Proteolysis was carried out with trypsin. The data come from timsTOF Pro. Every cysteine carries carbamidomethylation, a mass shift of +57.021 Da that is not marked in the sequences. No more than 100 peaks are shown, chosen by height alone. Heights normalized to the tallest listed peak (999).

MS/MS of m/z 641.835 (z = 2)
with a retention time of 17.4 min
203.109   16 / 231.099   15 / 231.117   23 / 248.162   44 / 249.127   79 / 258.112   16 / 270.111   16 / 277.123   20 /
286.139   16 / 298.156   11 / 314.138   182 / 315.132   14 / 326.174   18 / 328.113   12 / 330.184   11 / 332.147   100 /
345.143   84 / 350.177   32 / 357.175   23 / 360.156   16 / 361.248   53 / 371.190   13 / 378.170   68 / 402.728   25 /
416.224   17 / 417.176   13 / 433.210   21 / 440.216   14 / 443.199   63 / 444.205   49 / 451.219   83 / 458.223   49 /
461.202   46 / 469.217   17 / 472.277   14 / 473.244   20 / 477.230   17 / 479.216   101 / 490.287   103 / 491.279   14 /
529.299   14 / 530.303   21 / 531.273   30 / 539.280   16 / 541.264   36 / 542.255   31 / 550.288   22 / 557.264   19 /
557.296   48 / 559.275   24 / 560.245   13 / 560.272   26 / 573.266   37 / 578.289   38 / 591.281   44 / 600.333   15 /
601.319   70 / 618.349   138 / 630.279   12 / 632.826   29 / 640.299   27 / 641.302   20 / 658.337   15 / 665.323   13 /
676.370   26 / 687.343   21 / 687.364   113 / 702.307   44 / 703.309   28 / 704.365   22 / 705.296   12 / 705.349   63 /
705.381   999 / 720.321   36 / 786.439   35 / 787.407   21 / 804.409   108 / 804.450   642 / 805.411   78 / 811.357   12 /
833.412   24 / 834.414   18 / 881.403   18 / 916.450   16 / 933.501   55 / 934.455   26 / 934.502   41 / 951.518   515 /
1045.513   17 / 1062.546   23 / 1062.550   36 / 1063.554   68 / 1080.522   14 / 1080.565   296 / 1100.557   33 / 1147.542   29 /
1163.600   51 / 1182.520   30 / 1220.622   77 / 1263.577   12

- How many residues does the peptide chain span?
  11 residues long.

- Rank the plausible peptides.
  TTEFVSQELTK (confidence 0.99)

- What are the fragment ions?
  231.099 int(TE), 248.162 y2+, 314.138 b3-H2O+, 332.147 b3+, 345.143 int(SQE), 360.156 int(TEF-H2O), 361.248 y3+, 378.170 int(TEF), 402.728 y7++, 451.219 a4+, 461.202 b4-H2O+, 472.277 y4-H2O+, 479.216 b4+, 490.287 y4+, 550.288 a5+, 560.272 b5-H2O+, 578.289 b5+, 600.333 y5-H2O+, 601.319 y5-NH3+, 618.349 y5+, 632.826 precursor-H2O++, 665.323 b6+, 687.364 y6-H2O+, 705.381 y6+, 786.439 y7-H2O+, 804.450 y7+, 933.501 y8-H2O+, 934.502 y8-H2O+ isotope, 951.518 y8+, 1062.546 y9-H2O+, 1080.565 y9+, 1163.600 y10-H2O+

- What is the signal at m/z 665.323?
  m/z 665.323 is identified as b6+, representing the first 6 residues (TTEFVS), charge 1+.

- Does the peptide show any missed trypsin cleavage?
  Zero.

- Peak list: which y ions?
  y2, y3, y4, y5, y6, y7, y8 and y9.